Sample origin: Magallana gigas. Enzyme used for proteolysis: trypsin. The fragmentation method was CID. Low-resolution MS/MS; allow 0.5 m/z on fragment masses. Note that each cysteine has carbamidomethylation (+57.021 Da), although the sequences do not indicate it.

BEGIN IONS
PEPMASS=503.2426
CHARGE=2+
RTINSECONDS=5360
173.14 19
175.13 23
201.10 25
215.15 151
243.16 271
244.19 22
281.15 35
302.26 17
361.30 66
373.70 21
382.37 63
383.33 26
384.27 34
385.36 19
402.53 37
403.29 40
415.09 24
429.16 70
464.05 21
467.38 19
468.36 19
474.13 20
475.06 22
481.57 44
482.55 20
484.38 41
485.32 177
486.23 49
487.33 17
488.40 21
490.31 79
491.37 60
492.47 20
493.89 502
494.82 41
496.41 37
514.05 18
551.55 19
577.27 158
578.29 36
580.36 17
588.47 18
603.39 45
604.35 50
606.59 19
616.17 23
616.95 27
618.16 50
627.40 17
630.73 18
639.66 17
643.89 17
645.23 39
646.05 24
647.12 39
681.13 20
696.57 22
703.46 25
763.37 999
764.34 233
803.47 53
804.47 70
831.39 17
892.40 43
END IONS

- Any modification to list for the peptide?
  None to report.

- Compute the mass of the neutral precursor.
  Taking the proton mass 1.00728 off the m/z and then multiplying by 2 gives 1004.471 Da.

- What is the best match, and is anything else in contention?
  IEWSEWR, probability 99%

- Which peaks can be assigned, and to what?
  763.37: y5; 493.89: parent-H2O(2+); 243.16: b2; 764.34: y5 13C; 577.27: y4; 215.15: a2; 490.31: y3; 429.16: b3; 361.30: y2; 892.40: y6; 645.23: b5; 578.29: y4 13C; 175.13: y1; 831.39: b6

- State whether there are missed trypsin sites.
  None present.

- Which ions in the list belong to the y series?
  y1, y2, y3, y4, y5 and y6.